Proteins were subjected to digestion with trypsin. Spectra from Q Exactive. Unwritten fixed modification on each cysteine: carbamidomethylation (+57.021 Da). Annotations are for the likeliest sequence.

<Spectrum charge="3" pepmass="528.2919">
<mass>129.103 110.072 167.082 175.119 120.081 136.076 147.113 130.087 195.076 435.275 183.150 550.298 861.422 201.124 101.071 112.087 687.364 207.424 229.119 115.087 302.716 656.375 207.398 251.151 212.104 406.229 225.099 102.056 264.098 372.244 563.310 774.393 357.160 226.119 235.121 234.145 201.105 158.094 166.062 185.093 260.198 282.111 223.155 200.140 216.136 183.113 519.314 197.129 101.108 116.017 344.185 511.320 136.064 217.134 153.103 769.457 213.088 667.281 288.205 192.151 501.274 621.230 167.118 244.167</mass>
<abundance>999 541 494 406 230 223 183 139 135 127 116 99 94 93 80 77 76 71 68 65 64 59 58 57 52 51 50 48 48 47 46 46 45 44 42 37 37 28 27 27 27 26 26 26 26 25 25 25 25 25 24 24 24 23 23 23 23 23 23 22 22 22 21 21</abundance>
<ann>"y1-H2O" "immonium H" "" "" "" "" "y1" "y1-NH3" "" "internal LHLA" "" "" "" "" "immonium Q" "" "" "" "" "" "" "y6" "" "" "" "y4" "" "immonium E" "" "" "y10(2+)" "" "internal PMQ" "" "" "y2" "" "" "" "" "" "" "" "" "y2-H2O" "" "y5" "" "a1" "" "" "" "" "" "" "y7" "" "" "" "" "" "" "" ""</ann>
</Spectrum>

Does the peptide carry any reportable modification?
Modifications to report: none.

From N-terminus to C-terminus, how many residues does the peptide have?
14 amino acid residues.

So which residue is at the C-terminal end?
It is lysine (K).

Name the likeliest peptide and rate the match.
KVETPMQLHLATSK
Confidence: 0.99

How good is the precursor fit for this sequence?
By calculation the m/z is 528.2922, which means an error of -0.6 ppm.

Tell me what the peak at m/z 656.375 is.
m/z 656.375: y6, the last 6 residues (HLATSK), charge 1+.